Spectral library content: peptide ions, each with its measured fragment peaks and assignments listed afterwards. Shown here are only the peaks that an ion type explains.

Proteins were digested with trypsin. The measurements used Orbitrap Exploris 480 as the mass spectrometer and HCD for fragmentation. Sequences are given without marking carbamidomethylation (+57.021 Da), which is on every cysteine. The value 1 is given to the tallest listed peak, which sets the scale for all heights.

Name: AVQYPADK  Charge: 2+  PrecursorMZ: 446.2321
- 129.103 | 0.154 = y1-H2O
- 130.087 | 0.047 = y1-NH3
- 136.077 | 0.043 = immonium Y
- 143.119 | 1.000 = a2
- 147.114 | 0.126 = y1
- 169.099 | 0.062 = internal PA
- 171.114 | 0.290 = b2
- 215.620 | 0.087 = y4^2+
- 262.142 | 0.218 = y2
- 264.136 | 0.100 = internal QY-CO
- 284.126 | 0.200 = internal PAD
- 292.132 | 0.038 = internal QY
- 299.175 | 0.046 = b3
- 333.181 | 0.092 = y3
- 352.177 | 0.192 = y6-H2O^2+
- 412.223 | 0.068 = y4-H2O
- 430.232 | 0.821 = y4
- 593.298 | 0.328 = y5
- 703.347 | 0.079 = y6-H2O
- 704.331 | 0.275 = y6-NH3
- 721.360 | 0.136 = y6
Conf.: very high, 99%

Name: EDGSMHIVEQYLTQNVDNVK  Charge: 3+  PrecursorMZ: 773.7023
- 129.103 | 0.061 = y1-H2O
- 130.087 | 0.070 = y1-NH3
- 136.077 | 1.000 = immonium Y
- 147.114 | 0.138 = y1
- 186.125 | 0.052 = internal NV-CO
- 187.145 | 0.026 = internal LT-CO
- 212.104 | 0.023 = internal TQ-H2O
- 214.120 | 0.049 = internal NV
- 215.140 | 0.056 = internal LT
- 217.084 | 0.029 = a2
- 227.068 | 0.049 = b2-H2O
- 229.120 | 0.021 = internal VE
- 230.079 | 0.044 = internal DN
- 230.115 | 0.110 = internal TQ
- 240.099 | 0.096 = internal EQ-H2O
- 243.110 | 0.029 = internal QN
- 245.078 | 0.039 = b2
- 246.183 | 0.060 = y2
- 249.161 | 0.056 = internal YL-CO
- 251.152 | 0.025 = internal HI
- 258.110 | 0.079 = internal EQ
- 277.157 | 0.027 = internal YL
- 329.147 | 0.046 = internal NVD
- 343.201 | 0.035 = y3-NH3
- 344.159 | 0.063 = internal TQN
- 360.226 | 0.126 = y3
- 371.122 | 0.027 = b4-H2O
- 399.711 | 0.046 = y7-H2O^2+
- 413.162 | 0.024 = internal GSMH
- 443.191 | 0.041 = internal NVDN
- 443.228 | 0.037 = internal TQNV
- 458.227 | 0.034 = y4-NH3
- 459.240 | 0.041 = y8^2+
- 475.254 | 0.231 = y4
- 479.264 | 0.022 = internal HIVE
- 490.713 | 0.027 = b9-H2O^2+
- 499.722 | 0.031 = b9^2+
- 554.744 | 0.025 = b10-H2O^2+
- 563.749 | 0.084 = b10^2+
- 574.324 | 0.156 = y5
- 629.239 | 0.052 = a6
- 636.274 | 0.042 = b11-H2O^2+
- 639.223 | 0.129 = b6-H2O
- 645.284 | 0.042 = b11^2+
- 657.234 | 0.176 = b6
- 671.341 | 0.060 = y6-NH3
- 688.368 | 0.391 = y6
- 742.325 | 0.083 = a7
- 752.306 | 0.162 = b7-H2O
- 770.318 | 0.250 = b7
- 798.417 | 0.051 = y7-H2O
- 799.401 | 0.197 = y7-NH3
- 816.427 | 0.204 = y7
- 841.392 | 0.029 = a8
- 851.377 | 0.215 = b8-H2O
- 869.388 | 0.234 = b8
- 899.465 | 0.027 = y8-H2O
- 900.454 | 0.060 = y8-NH3
- 917.475 | 0.752 = y8
- 980.422 | 0.125 = b9-H2O
- 998.433 | 0.256 = b9
- 1012.552 | 0.047 = y9-H2O
- 1013.542 | 0.051 = y9-NH3
- 1030.561 | 0.218 = y9
- 1098.490 | 0.024 = a10
- 1108.481 | 0.142 = b10-H2O
- 1126.491 | 0.470 = b10
- 1175.606 | 0.024 = y10-H2O
- 1193.622 | 0.069 = y10
- 1261.555 | 0.044 = a11
- 1271.546 | 0.076 = b11-H2O
- 1289.555 | 0.245 = b11
- 1402.643 | 0.044 = b12
Conf.: very high, 99%

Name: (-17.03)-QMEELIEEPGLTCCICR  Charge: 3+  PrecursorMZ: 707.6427
- 127.087 | 0.032 = internal PG-CO
- 133.044 | 0.068 = immonium C(cam)
- 155.083 | 0.256 = internal PG
- 158.093 | 0.018 = y1-NH3
- 175.120 | 0.188 = y1
- 187.145 | 0.018 = internal LT-CO
- 197.130 | 0.026 = internal LT-H2O
- 199.182 | 0.156 = internal LI-CO
- 215.086 | 0.195 = a2
- 215.140 | 0.213 = internal LT
- 227.177 | 0.090 = internal LI
- 231.099 | 0.101 = internal EE-CO
- 241.083 | 0.497 = internal EE-H2O
- 243.081 | 0.305 = b2
- 243.135 | 0.293 = internal EL
- 259.094 | 0.883 = internal EE
- 262.087 | 0.047 = internal TC
- 268.167 | 0.154 = internal PGL
- 318.125 | 0.049 = y2-NH3
- 321.071 | 0.024 = internal CC
- 335.152 | 0.226 = y2
- 338.210 | 0.017 = internal ELI-H2O
- 344.129 | 0.088 = a3
- 354.168 | 0.071 = internal EEL-H2O
- 356.220 | 0.061 = internal ELI
- 369.215 | 0.064 = internal PGLT
- 372.125 | 0.520 = b3
- 372.178 | 0.187 = internal EEL
- 384.654 | 0.094 = y5^2+
- 413.170 | 0.015 = internal EEPG
- 434.156 | 0.019 = internal CCI
- 435.179 | 0.078 = y6^2+
- 448.236 | 0.157 = y3
- 473.174 | 0.096 = a4
- 482.714 | 0.019 = y7-H2O^2+
- 483.158 | 0.074 = b4-H2O
- 485.263 | 0.042 = internal EELI
- 501.168 | 0.879 = b4
- 511.228 | 0.058 = y8-H2O^2+
- 559.753 | 0.250 = y9-H2O^2+
- 568.758 | 0.948 = y9^2+
- 586.259 | 0.042 = a5
- 591.241 | 0.020 = y4-NH3
- 596.244 | 0.048 = b5-H2O
- 608.269 | 0.427 = y4
- 614.253 | 0.325 = b5
- 689.286 | 0.022 = y11-NH3^2+
- 709.325 | 0.017 = b6-H2O
- 727.339 | 0.104 = b6
- 751.273 | 0.028 = y5-NH3
- 768.301 | 0.700 = y5
- 851.333 | 0.036 = y6-H2O
- 852.325 | 0.029 = y6-NH3
- 856.382 | 0.027 = b7
- 869.348 | 1.000 = y6
- 964.424 | 0.021 = y7-H2O
- 982.433 | 0.146 = y7
- 1021.446 | 0.050 = y8-H2O
- 1039.455 | 0.343 = y8
- 1118.501 | 0.075 = y9-H2O
- 1136.509 | 0.749 = y9
- 1247.540 | 0.048 = y10-H2O
- 1265.556 | 0.091 = y10
- 1376.583 | 0.029 = y11-H2O
- 1394.594 | 0.082 = y11
Conf.: very high, 99%

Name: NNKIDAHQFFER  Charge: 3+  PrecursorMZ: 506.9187
- 120.082 | 0.146 = immonium F
- 175.120 | 0.429 = y1
- 212.068 | 0.116 = b2-NH3
- 226.121 | 0.147 = y3^2+
- 229.094 | 0.143 = b2
- 304.164 | 0.129 = y2
- 354.679 | 0.120 = y5-H2O^2+
- 432.214 | 0.348 = y6^2+
- 451.234 | 0.317 = y3
- 467.733 | 0.253 = y7^2+
- 525.242 | 0.478 = y8^2+
- 573.276 | 0.166 = y9-NH3^2+
- 581.787 | 0.496 = y9^2+
- 598.302 | 0.937 = y4
- 645.837 | 0.379 = y10^2+
- 694.346 | 0.173 = y11-NH3^2+
- 708.352 | 0.118 = y5-H2O
- 709.335 | 0.229 = y5-NH3
- 726.364 | 1.000 = y5
- 863.421 | 0.222 = y6
- 934.455 | 0.216 = y7
- 1049.491 | 0.266 = y8
- 1162.568 | 0.118 = y9
Conf.: very high, 99%

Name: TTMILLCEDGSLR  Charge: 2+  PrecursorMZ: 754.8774
- 175.109 | 0.064 = a2
- 175.121 | 0.107 = y1
- 185.094 | 0.170 = b2-H2O
- 199.182 | 0.072 = internal IL-CO
- 203.104 | 0.135 = b2
- 217.139 | 0.143 = internal MI-CO
- 227.178 | 0.061 = internal IL
- 233.097 | 0.062 = internal TM
- 245.134 | 0.172 = internal MI
- 316.135 | 0.546 = b3-H2O
- 334.145 | 0.288 = b3
- 419.237 | 0.091 = a4
- 432.259 | 0.307 = y4
- 447.231 | 0.067 = b4
- 542.304 | 0.056 = b5-H2O
- 547.288 | 0.075 = y5
- 676.334 | 0.133 = y6
- 836.364 | 0.789 = y7
- 949.448 | 0.750 = y8
- 1062.533 | 1.000 = y9
- 1175.621 | 0.293 = y10
- 1306.658 | 0.155 = y11
Conf.: very high, 99%

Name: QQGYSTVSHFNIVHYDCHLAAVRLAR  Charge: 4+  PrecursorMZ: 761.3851
- 136.077 | 0.387 = immonium Y
- 175.120 | 0.263 = y1
- 193.099 | 0.161 = internal GY-CO
- 221.094 | 0.057 = internal GY
- 225.100 | 0.098 = internal SH
- 239.116 | 0.081 = b2-H2O
- 240.099 | 0.267 = b2-NH3
- 257.127 | 0.085 = b2
- 297.121 | 0.238 = b3-NH3
- 460.186 | 0.122 = b4-NH3
- 486.221 | 0.058 = b9-NH3^2+
- 503.820 | 0.071 = y9^2+
- 527.944 | 0.158 = y13^3+
- 559.259 | 0.115 = b10-H2O^2+
- 583.835 | 0.384 = y10^2+
- 616.281 | 0.193 = b11-H2O^2+
- 641.351 | 0.115 = y11^2+
- 685.702 | 0.109 = y17^3+
- 722.882 | 0.422 = y12^2+
- 756.886 | 0.481 = prec-H2O^4+
- 757.137 | 0.959 = prec-NH3^4+
- 757.386 | 1.000 = prec-NH3^4+ isotope
- 782.902 | 0.076 = y13-NH3^2+
- 783.401 | 0.082 = y13-NH3^2+ isotope
- 791.413 | 0.672 = y13^2+
- 791.914 | 0.802 = y13^2+ isotope
- 827.105 | 0.179 = y21^3+
- 833.382 | 0.129 = b8-H2O
- 840.946 | 0.394 = y14^2+
- 856.114 | 0.471 = y22^3+
- 897.489 | 0.130 = y15^2+
- 910.465 | 0.061 = y23^3+
- 929.473 | 0.220 = y24^3+
- 929.809 | 0.507 = y24^3+ isotope
- 954.510 | 0.408 = y16^2+
- 1028.046 | 0.361 = y17^2+
- 1096.576 | 0.133 = y18^2+
- 1140.089 | 0.210 = y19^2+
- 1166.665 | 0.069 = y10
- 1232.540 | 0.099 = b11-NH3
Conf.: very high, 99%